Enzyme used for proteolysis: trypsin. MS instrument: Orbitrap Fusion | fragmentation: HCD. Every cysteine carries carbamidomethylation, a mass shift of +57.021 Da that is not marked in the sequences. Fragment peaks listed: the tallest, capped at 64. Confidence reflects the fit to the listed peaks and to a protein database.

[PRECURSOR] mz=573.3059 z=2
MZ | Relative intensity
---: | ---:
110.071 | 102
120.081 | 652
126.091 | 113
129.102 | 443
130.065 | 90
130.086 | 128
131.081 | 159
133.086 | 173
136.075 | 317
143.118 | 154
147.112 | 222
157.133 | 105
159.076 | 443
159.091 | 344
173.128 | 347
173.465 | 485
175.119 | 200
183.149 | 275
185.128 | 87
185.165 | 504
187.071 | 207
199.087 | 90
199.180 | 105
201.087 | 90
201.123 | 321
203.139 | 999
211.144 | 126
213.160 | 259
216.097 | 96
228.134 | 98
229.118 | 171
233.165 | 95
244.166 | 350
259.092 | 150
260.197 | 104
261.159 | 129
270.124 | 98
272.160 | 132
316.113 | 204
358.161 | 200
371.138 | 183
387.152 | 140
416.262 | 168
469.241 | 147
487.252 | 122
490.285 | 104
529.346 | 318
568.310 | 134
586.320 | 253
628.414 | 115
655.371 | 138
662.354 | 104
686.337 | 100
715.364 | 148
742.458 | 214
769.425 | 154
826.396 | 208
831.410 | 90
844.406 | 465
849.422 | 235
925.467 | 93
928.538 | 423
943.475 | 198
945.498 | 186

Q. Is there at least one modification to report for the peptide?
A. The answer is no.

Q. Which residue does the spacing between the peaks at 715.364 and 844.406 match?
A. The spacing of 129.042 matches glutamate (E), whose residue mass is 129.043.

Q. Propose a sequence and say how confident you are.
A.
1. SALSQVEEVLA (high, 99%)

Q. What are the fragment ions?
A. {"y(2)": 203.139, "b(2)": 159.076, "b(3)": 272.160, "b(5)": 487.252, "b(6)": 586.320, "b(7)": 715.364, "b(8)": 844.406, "b(9)": 943.475, "y(2)-H2O": 185.128, "b(5)-H2O": 469.241, "b(6)-H2O": 568.310, "b(8)-H2O": 826.396, "b(9)-H2O": 925.467, "a(2)": 131.081, "a(3)": 244.166, "internal VEE": 358.161}

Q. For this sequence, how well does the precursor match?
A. Calc. m/z 573.3061, error -0.3 ppm.